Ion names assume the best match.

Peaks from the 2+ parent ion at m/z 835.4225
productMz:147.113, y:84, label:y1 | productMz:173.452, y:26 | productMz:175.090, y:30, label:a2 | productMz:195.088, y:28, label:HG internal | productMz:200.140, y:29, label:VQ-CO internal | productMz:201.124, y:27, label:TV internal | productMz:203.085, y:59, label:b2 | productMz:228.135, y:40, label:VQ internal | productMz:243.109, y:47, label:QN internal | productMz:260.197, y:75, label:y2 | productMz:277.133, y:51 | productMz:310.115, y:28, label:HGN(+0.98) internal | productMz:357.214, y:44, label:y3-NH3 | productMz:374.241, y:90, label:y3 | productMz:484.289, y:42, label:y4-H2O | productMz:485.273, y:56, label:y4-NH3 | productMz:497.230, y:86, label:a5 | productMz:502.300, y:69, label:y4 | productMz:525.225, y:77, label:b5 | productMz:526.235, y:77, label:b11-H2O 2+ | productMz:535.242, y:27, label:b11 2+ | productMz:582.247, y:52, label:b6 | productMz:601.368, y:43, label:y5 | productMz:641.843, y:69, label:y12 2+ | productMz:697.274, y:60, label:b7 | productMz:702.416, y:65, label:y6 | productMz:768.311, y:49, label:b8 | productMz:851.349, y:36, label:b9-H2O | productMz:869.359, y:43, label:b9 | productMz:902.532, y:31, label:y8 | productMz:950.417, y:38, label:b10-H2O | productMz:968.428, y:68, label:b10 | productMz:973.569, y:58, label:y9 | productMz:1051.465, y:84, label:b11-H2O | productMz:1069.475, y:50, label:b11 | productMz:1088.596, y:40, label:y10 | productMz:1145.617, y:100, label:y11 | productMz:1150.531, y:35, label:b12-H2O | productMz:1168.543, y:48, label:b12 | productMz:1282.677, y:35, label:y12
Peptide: MAGQHGN(+0.98)ATVTVQNLK
Estimated confidence: very strong
Not ruled out: none close
PTMs: deamidation on N7; Monoisotopic mass: 1668.8254 Da; Matched intensity: 96%; Backbone bonds with an ion: 13 of 15; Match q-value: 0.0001; Protein match: Large ribosomal subunit protein uL3 (rplC, Q8RIF5); Measured neutral mass: 1668.830 Da; Order not shown by the fragments: M1-A2, G3-Q4

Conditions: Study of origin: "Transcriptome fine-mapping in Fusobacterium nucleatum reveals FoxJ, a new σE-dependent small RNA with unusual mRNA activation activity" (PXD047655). The material is from Fusobacterium nucleatum subsp. nucleatum ATCC 23726. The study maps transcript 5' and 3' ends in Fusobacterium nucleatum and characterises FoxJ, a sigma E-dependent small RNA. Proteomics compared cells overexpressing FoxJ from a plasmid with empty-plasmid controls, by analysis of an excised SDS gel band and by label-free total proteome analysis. The sample: strain: ATCC 23726; material: cells; genome: NZ_CP028109.1. Cleaved with trypsin. Instrument: Orbitrap Fusion, HCD.